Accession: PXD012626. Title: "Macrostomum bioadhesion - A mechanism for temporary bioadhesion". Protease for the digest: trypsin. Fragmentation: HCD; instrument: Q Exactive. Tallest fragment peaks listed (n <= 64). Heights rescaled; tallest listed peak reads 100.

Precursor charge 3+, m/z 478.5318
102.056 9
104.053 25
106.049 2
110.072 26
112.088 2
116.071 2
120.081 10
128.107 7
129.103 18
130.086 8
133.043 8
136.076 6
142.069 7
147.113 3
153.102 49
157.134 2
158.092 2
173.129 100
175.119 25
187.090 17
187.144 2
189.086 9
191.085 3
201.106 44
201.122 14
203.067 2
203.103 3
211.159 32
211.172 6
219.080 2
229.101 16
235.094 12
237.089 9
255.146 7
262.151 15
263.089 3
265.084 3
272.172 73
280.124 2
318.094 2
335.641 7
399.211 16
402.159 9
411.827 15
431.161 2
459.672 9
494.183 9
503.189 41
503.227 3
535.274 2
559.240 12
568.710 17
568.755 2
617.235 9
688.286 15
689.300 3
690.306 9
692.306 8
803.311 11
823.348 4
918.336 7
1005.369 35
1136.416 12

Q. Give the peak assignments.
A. y1 = 175.119, y2 = 262.151, y3 = 399.211, y4 = 559.240, y4++ = 280.124, y5 = 688.286, y6 = 803.311, y6++ = 402.159, y7 = 918.336, y7++ = 459.672, y8 = 1005.369, y8++ = 503.189, y9 = 1136.416, y9++ = 568.710, y10++ = 617.235, y10+++ = 411.827, b2 = 201.122, y1-NH3 = 158.092, y5-H2O++ = 335.641, y8-H2O++ = 494.183, a2 = 173.129, int MS-CO = 191.085, int PM-CO = 201.106, int SD = 203.067, int MS = 219.080, int PM = 229.101, int SDD = 318.094, int PMSD = 431.161, Imm-E = 102.056, Imm-M = 104.053, Imm-H = 110.072, Imm-R-NH3 = 112.088, Imm-C(cam) = 133.043

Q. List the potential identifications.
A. SIPMSDDEC(cam)HSR [99%]